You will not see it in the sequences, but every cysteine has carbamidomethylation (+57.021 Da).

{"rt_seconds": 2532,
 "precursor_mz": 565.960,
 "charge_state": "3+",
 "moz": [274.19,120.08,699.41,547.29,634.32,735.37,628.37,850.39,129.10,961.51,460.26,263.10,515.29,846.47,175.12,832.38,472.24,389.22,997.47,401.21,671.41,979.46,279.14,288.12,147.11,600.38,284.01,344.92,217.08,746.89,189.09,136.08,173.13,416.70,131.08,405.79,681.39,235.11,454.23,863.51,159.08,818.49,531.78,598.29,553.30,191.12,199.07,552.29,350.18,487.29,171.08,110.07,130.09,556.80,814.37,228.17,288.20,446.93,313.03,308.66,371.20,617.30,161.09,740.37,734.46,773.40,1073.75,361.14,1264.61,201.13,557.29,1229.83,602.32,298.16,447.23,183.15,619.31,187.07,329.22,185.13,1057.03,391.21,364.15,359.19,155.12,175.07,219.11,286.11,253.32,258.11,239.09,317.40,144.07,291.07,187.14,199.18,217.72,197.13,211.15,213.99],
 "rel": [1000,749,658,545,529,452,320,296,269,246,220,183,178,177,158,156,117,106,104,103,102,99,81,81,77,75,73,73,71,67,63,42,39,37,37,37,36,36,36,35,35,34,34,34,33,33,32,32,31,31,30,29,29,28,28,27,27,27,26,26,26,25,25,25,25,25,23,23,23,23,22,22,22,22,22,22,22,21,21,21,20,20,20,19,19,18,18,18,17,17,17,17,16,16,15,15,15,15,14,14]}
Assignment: KVTGELAFDTSSADVR
Assignment confidence: very strong
PTMs: none; Calculated mass: 1694.8475 Da; Matched intensity: 82%; Bonds covered: 13 of 15; Protein match: Condensin-2 complex subunit G2 (NCAPG2, Q86XI2); Residues: 422-437; Residues whose order the peaks leave open: K1-V2, G4-E5
Labelled peaks:
m/z 120.08: imm(F)
m/z 131.08: internal-TG-CO
m/z 159.08: internal-TG
m/z 161.09: internal-TS-CO
m/z 171.08: internal-TS-H2O
m/z 173.13: internal-VT-CO
m/z 175.07: internal-SS
m/z 175.12: y1
m/z 185.13: internal-LA
m/z 187.07: internal-GE
m/z 189.09: internal-TS
m/z 191.12: internal-AF-CO
m/z 199.07: internal-DT-H2O
m/z 201.13: internal-VT
m/z 211.15: b2-NH3
m/z 217.08: internal-DT
m/z 219.11: internal-AF
m/z 228.17: b2
m/z 235.11: internal-FD-CO
m/z 263.10: internal-FD
m/z 274.19: y2
m/z 288.12: internal-TGE
m/z 308.66: y6-H2O++
m/z 329.22: b3
m/z 359.19: y7-H2O++
m/z 361.14: internal-SSAD
m/z 364.15: internal-FDT
m/z 371.20: y3-H2O
m/z 389.22: y3
m/z 401.21: internal-TGEL
m/z 416.70: y8-H2O++
m/z 447.23: internal-LAFD
m/z 460.26: y4
m/z 472.24: b9-H2O++
m/z 487.29: a5
m/z 515.29: b5
m/z 531.78: b10++
m/z 547.29: y5
m/z 600.38: a6
m/z 617.30: y6-NH3
m/z 628.37: b6
m/z 634.32: y6
m/z 671.41: a7
m/z 681.39: b7-H2O
m/z 699.41: b7
m/z 735.37: y7
m/z 832.38: y8-H2O
m/z 846.47: b8
m/z 850.39: y8
m/z 961.51: b9
m/z 979.46: y9-H2O
m/z 997.47: y9

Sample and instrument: Sample from Homo sapiens. Proteins were cut into peptides with trypsin. The experiment used HCD for fragmentation.